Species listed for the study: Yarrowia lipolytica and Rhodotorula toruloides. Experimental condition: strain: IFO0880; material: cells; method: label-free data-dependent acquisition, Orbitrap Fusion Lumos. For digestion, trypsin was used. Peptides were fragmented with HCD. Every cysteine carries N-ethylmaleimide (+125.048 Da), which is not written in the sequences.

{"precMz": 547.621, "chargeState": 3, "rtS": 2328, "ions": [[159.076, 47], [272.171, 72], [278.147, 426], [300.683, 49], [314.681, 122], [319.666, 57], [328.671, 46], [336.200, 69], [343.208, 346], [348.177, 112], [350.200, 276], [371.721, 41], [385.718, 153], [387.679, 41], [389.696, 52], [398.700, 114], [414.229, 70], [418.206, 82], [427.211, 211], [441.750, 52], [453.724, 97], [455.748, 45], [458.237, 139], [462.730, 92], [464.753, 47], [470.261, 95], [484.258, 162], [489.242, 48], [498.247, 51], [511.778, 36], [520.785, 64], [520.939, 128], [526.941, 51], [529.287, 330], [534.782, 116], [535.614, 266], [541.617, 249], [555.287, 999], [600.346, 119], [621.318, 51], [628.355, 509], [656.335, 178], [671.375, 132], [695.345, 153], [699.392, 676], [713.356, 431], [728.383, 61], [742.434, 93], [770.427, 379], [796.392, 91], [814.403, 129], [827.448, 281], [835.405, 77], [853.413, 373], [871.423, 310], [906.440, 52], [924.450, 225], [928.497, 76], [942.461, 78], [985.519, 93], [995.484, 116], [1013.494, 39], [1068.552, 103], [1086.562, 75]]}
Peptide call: GRPFAVAAGTGTPDAPR, 99%
Share of listed intensity explained: 84%
Bond coverage: 11 of 16
Protein: U3 small nucleolar RNA-associated protein 4 (FGENESH: predicted gene_1.695, A0A0K3C5A3)
Neutral mass: 1639.841 Da
Residues the ladder does not order: G1-A5, P16-R17
Marked peaks:
| m/z | ion |
|---|---|
| 272.171 | y2+ +PR |
| 343.208 | y3+ +A |
| 458.237 | y4+ +D |
| 555.287 | y5+ +P |
| 278.147 | y5++ |
| 656.335 | y6+ +T |
| 328.671 | y6++ |
| 713.356 | y7+ +G |
| 814.403 | y8+ +T |
| 871.423 | y9+ +G |
| 942.461 | y10+ +A |
| 1013.494 | y11+ +A |
| 529.287 | b5+ |
| 628.355 | b6+ +V |
| 314.681 | b6++ |
| 699.392 | b7+ +A |
| 350.200 | b7++ |
| 770.427 | b8+ +A |
| 385.718 | b8++ |
| 827.448 | b9+ +G |
| 414.229 | b9++ |
| 928.497 | b10+ +T |
| 464.753 | b10++ |
| 985.519 | b11+ +G |
| 1086.562 | b12+ +T |
| 319.666 | y6-H2O++ |
| 695.345 | y7-H2O+ |
| 348.177 | y7-H2O++ |
| 796.392 | y8-H2O+ |
| 398.700 | y8-H2O++ |
| 853.413 | y9-H2O+ |
| 427.211 | y9-H2O++ |
| 924.450 | y10-H2O+ |
| 462.730 | y10-H2O++ |
| 995.484 | y11-H2O+ |
| 498.247 | y11-H2O++ |
| 455.748 | b10-H2O++ |
| 484.258 | b11-H2O++ |
| 1068.552 | b12-H2O+ |
| 534.782 | b12-H2O++ |
| 742.434 | a8+ |
| 541.617 | p-H2O+++ |
| 159.076 | int(GT) |